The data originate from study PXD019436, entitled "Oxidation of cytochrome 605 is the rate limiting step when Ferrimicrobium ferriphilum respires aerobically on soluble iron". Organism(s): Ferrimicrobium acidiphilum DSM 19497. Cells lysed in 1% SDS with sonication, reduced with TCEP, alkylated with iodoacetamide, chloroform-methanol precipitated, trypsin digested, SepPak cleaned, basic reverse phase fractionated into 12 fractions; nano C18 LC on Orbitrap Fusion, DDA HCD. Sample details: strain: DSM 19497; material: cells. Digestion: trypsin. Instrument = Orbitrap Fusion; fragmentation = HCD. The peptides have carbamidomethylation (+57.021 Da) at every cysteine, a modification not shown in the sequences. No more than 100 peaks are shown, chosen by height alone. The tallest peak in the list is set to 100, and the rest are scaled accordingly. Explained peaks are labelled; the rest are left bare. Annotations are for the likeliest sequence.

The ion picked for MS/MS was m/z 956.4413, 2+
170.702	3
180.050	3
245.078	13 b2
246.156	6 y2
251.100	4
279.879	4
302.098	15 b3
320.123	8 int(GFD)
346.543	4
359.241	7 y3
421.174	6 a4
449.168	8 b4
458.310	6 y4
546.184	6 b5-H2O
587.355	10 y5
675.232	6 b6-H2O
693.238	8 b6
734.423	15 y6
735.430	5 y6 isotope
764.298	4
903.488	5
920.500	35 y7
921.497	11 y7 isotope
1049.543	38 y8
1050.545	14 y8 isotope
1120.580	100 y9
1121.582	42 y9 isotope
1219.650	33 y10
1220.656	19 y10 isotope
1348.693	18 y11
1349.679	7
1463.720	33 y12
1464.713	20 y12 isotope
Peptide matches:
#1 DEGFDEVAEWFEVLAR 99%
Modifications: none
Formula: C87H122N20O29
Precursor mass error: -0.3 ppm
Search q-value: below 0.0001
Protein match: Rubrerythrin-1 (rbr1, A0A0D8FWX3)
Neutral mass: 1910.868 Da